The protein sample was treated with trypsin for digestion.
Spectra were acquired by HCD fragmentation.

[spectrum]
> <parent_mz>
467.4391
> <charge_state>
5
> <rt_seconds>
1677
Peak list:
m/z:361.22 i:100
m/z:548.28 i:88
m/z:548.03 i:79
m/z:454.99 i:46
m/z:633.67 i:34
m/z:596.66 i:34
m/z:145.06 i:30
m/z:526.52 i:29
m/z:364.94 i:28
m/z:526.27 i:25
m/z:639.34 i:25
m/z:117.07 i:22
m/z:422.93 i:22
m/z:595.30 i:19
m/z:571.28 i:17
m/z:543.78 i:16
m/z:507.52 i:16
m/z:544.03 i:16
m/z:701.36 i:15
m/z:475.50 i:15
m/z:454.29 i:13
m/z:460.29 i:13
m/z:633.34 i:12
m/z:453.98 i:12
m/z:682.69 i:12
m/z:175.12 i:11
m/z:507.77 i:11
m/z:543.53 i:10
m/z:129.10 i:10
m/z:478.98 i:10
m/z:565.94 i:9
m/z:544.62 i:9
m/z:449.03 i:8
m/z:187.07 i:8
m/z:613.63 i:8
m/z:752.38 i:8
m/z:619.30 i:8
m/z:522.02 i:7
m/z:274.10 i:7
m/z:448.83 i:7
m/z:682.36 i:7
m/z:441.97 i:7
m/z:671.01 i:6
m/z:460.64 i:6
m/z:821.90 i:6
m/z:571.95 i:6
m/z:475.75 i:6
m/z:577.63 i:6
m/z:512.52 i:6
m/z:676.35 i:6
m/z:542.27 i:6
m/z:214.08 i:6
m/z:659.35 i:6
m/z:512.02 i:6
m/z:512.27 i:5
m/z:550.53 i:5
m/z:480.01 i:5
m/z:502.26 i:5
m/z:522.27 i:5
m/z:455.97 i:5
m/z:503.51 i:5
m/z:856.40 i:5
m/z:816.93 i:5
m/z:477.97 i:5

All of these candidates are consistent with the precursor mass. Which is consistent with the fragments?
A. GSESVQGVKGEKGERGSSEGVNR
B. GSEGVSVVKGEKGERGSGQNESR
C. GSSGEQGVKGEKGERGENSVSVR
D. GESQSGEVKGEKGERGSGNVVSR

Result: C, GSSGEQGVKGEKGERGENSVSVR.

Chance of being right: 99%
Peaks accounted for: {"175.12": "y1", "361.22": "y3", "460.29": "y4", "595.30": "y11^2", "659.35": "y12^2", "752.38": "y14^2", "544.62": "y15^3", "596.66": "y17^3", "639.34": "y18^3", "682.36": "y19^3", "701.36": "y20^3", "145.06": "b2", "214.08": "b3-18", "117.07": "a2", "274.10": "internal SGE", "682.69": "y19^3 13C"}